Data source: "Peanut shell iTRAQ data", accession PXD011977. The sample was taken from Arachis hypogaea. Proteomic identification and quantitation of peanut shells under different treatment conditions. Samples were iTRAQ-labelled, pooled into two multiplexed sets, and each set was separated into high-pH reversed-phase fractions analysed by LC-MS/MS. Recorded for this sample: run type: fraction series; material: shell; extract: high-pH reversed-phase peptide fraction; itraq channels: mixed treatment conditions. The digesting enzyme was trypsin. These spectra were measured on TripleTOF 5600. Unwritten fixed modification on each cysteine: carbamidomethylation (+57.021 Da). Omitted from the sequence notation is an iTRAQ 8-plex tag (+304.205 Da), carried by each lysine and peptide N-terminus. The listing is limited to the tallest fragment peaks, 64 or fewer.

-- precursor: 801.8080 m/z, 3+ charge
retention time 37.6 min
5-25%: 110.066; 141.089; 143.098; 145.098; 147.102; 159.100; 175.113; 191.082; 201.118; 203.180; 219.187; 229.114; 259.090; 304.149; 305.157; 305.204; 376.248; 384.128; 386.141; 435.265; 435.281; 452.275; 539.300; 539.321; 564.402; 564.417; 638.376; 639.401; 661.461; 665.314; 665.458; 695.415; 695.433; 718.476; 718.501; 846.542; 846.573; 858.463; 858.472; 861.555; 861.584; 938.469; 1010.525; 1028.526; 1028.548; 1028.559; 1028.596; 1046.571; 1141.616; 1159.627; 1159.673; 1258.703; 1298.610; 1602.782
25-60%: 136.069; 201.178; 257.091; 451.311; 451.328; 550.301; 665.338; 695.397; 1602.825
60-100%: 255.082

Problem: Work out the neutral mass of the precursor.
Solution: (m/z − 1.00728) × 3 = 2402.402 Da.

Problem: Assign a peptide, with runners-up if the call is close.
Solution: AYVGYTSLVAVEGAGPLK, 0.99

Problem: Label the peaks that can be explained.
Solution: {"b1": 376.25, "y1": 451.31, "b2": 539.32, "y2": 564.40, "b3": 638.38, "y3": 661.46, "b4": 695.40, "y4": 718.48, "y6": 846.54, "b5": 858.46, "b7-H2O": 1028.53, "b8-H2O": 1141.62, "b8": 1159.63, "b9": 1258.70}